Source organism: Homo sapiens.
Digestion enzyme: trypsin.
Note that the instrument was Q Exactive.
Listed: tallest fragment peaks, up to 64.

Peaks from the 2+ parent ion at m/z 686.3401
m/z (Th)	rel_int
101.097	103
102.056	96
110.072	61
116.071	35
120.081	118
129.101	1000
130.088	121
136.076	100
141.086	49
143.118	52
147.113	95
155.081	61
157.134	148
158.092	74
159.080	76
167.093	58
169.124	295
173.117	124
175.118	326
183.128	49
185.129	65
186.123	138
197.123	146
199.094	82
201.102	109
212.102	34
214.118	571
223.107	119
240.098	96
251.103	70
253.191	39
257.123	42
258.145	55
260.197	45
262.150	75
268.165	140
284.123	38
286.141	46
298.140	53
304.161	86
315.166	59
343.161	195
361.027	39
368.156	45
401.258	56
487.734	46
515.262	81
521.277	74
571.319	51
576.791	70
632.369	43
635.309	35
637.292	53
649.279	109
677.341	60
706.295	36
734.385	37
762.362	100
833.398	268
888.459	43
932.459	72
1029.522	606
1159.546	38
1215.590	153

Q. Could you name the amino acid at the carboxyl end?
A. R (arginine).

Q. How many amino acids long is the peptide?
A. Its length is 12 residues.

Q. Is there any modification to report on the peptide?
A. Yes, record carbamidomethylation on the N-terminus.

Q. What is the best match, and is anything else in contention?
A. (+57.02)-VGEPVALSEEER - 0.85

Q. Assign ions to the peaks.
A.
m/z 102.056: Imm-E
m/z 129.101: a1+
m/z 157.134: internal AL-CO
m/z 158.092: y1-NH3+
m/z 175.118: y1+
m/z 185.129: internal AL
m/z 186.123: a2+
m/z 214.118: b2+
m/z 268.165: internal PVA
m/z 284.123: internal GEP
m/z 304.161: y2+
m/z 315.166: a3+
m/z 343.161: b3+
m/z 515.262: y9++
m/z 521.277: b5-H2O+
m/z 649.279: y5+
m/z 677.341: prec-H2O++
m/z 762.362: y6+
m/z 833.398: y7+
m/z 932.459: y8+
m/z 1029.522: y9+
m/z 1215.590: y11+

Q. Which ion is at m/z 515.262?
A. The peak at m/z 515.262 is y9++: the last 9 residues (PVALSEEER), charge 2+.

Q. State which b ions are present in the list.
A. b2 and b3.

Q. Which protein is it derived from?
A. Splicing factor 3B subunit 2 (SF3B2, Q13435), residues 135 to 146.